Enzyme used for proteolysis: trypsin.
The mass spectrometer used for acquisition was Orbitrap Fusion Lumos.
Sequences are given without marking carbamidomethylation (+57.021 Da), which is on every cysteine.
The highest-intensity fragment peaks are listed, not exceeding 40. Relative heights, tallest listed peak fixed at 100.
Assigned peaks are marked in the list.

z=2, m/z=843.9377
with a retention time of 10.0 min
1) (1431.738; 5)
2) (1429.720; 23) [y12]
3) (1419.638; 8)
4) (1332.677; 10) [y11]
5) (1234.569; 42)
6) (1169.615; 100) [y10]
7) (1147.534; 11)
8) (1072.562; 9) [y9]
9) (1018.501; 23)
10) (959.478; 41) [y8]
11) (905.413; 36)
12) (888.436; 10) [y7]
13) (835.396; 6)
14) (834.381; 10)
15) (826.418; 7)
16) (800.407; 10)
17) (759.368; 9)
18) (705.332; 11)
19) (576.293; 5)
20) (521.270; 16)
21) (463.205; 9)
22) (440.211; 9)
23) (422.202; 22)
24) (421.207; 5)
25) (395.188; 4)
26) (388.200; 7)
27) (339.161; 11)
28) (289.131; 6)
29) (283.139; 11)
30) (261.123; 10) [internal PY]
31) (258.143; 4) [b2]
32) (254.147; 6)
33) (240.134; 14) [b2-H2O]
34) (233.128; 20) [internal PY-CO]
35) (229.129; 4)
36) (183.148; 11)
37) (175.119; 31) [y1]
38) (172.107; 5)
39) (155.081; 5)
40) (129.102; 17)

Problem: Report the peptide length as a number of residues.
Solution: Residues: 14.

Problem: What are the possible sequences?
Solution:
1) EKPYPIAEVEQLDR: 99%

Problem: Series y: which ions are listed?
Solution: y1, y7, y8, y9, y10, y11 and y12.